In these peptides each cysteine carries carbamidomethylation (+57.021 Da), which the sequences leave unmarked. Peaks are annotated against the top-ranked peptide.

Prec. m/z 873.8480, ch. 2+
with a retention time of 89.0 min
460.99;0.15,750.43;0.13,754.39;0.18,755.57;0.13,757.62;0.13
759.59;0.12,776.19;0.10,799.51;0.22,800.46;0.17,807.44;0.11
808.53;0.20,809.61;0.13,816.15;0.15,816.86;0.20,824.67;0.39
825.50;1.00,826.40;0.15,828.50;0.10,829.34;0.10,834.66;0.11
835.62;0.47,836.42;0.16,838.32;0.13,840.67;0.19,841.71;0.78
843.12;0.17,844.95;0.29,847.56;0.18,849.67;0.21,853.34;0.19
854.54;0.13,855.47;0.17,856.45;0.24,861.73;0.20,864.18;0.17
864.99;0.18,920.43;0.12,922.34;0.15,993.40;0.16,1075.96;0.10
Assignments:
922.34 y7
993.40 y8 +A
754.39 b7
807.44 b8-18
824.67 parent-98(2+)
864.99 parent-18(2+)
Assignment: YGSGYLLAS[+79.9663]T[+79.9663]PESEL
How sure: unlikely
Not ruled out: YGSGYLLAST[+79.9663]PES[+79.9663]EL [unlikely]; YGSGYLLAS[+79.9663]TPES[+79.9663]EL [unlikely]
The site of the modification is ambiguous.
Measured neutral mass: 1745.681 Da

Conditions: The specimen is from Mus musculus. Sample conditions: material: hippocampus; time: 9 months of age; extract: TiO2-enriched phosphopeptides. The protease here was trypsin. Recorded with CID fragmentation (instrument: LTQ Orbitrap Elite). Low-resolution MS/MS; allow 0.5 m/z on fragment masses.